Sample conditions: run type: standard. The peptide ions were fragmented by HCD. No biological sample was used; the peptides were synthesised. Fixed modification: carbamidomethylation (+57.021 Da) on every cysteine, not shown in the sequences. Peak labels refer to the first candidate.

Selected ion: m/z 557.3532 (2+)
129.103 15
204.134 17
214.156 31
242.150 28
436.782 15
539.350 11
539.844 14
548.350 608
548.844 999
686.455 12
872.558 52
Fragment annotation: y2 +GK 204.134 | y7 686.455 | y9 +SV 872.558 | y9^2+ 436.782 | b2 +QI 242.150 | y1-18 129.103 | a2 214.156 | precursor-18^2+ 548.350 | precursor-17^2+ 548.844
First choice: QISVKALGIGK (90%)
Error: +0.1 ppm; Matched intensity: 99%; Bonds covered: 3 of 10; Neutral mass: 1112.692 Da